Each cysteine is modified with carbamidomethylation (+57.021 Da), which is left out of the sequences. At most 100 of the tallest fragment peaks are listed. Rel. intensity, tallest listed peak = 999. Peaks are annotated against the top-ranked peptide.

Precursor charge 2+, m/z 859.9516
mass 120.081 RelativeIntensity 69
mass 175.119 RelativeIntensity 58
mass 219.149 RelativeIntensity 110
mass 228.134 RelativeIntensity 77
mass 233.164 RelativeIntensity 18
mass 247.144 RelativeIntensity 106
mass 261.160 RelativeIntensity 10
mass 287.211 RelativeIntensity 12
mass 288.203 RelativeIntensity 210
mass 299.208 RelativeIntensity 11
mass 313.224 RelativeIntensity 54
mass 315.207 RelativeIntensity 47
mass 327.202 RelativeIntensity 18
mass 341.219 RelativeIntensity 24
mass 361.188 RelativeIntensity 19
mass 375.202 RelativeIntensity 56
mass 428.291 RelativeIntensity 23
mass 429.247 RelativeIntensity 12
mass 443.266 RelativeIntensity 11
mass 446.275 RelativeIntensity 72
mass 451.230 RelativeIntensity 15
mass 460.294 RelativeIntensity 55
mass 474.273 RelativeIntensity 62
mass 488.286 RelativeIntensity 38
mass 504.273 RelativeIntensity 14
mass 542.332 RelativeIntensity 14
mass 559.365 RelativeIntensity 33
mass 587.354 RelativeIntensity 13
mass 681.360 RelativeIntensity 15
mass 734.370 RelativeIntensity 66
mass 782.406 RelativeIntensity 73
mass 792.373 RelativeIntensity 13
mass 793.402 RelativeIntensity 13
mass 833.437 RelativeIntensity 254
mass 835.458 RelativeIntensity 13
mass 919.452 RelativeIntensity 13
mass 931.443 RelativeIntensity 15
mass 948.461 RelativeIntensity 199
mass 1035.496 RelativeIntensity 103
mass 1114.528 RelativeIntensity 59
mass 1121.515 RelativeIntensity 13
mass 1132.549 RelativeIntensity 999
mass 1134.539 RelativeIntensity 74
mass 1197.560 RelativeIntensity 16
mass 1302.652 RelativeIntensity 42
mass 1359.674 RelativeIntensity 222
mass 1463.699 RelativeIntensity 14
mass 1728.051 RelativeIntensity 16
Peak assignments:
y1 175.119
y2 288.203
y4 504.273
y6 734.370
y7 833.437
y8 948.461
y9 1035.496
y10 1132.549
y12 1302.652
y13 1359.674
b2 247.144
b5 474.273
b6 587.354
y8-NH3 931.443
y10-H2O 1114.528
a2 219.149
a5 446.275
LGG internal 228.134
FL-CO internal 233.164
FL internal 261.160
LGGL internal 341.219
FLGG internal 375.202
immonium F 120.081
Leading candidate: VFLGGLPSN(+0.98)VTETDLR
Conf.: 0.99
Mods: deamidation on N9
Formula: C76H123N19O26
Calculated mass: 1717.8887 Da
Explained intensity: 82%
Backbone bonds with an ion: 12 of 15
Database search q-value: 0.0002
Order not shown by the fragments: V1-F2, T11-E12, T13-D14

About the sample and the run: The study covers Spodoptera frugiperda and Trichoplusia ni. Conditions of this sample: strain: High Five; material: cells; extract: tryptic peptides, high pH reversed-phase prefractionated; method: MaxQuant Andromeda peak list, HCD FTMS. Protein cleavage by trypsin. These are deconvoluted peaks, so an ion of higher charge, the precursor included, can appear at its 1+ m/z.